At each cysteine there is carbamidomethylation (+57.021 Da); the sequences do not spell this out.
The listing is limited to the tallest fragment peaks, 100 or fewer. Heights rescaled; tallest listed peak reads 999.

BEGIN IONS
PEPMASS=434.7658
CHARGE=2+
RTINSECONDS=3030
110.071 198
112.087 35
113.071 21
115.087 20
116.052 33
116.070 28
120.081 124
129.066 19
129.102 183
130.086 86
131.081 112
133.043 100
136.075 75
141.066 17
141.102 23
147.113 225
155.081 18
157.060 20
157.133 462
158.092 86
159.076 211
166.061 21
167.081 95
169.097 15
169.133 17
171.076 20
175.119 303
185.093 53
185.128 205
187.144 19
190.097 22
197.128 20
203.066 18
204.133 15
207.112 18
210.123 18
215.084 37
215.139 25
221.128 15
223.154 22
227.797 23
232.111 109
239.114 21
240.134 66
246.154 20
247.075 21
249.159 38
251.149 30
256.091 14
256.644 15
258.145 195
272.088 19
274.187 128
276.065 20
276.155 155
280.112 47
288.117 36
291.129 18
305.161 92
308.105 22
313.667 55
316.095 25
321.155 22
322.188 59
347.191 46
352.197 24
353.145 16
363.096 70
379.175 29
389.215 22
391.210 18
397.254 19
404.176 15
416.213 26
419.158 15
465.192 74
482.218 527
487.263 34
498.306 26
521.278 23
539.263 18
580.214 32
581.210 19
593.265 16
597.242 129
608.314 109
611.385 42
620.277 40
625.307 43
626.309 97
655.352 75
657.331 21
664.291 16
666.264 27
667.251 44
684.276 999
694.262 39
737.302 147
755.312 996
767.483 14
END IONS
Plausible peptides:
* TGVLTHLK (high)
Modifications: none
Molecular formula: C39H69N11O11
Intensity explained: 17%
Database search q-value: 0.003
Source protein: Methionine synthase reductase (Mtrr, Q8C1A3)
Residues: 597-604
Observed mass: 867.517 Da
Interpreted peaks: {"147.113": "y1", "397.254": "y3", "498.306": "y4", "611.385": "y5", "767.483": "y7", "159.076": "b2", "258.145": "b3", "129.102": "y1-H2O", "130.086": "y1-NH3", "141.066": "b2-H2O", "240.134": "b3-H2O", "131.081": "a2", "110.071": "Imm-H"}

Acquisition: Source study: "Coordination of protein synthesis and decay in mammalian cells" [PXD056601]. In terms of species, the sample is from Mus musculus. Enzyme: trypsin. Spectra from Orbitrap Exploris 480, fragmentation method HCD.